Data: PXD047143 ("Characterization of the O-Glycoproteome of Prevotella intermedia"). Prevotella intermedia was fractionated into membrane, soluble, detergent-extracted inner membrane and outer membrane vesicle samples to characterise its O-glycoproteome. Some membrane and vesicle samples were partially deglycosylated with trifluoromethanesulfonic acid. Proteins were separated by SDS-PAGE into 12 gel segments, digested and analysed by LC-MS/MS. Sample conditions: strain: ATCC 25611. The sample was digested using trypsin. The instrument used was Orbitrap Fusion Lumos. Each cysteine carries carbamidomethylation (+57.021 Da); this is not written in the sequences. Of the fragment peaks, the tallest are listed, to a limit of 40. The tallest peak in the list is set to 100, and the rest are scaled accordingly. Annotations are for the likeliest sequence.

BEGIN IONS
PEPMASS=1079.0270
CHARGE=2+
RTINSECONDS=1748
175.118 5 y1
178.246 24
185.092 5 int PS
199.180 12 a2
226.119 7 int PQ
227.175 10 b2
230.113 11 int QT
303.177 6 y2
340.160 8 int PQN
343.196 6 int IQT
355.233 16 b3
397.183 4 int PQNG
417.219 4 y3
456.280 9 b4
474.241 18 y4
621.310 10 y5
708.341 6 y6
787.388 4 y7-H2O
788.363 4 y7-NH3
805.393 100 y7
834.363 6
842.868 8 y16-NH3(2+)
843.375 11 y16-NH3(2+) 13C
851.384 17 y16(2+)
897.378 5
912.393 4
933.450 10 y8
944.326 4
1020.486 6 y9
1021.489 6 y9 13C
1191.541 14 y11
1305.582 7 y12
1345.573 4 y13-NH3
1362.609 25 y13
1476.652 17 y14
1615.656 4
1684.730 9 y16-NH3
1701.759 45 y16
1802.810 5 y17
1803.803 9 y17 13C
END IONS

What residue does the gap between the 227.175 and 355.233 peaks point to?
The match is glutamine (Q): gap 128.058, residue mass 128.059.

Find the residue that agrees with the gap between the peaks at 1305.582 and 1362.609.
The spacing of 57.027 matches glycine (G), whose residue mass is 57.021.

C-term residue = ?
R = arginine.

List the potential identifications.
{"IIQTPQNGNNGSQPSFGNQR": "99%"}

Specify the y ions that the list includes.
y1, y2, y3, y4, y5, y6, y7, y8, y9, y11, y12, y13, y14, y16 and y17.

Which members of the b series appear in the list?
b2, b3 and b4.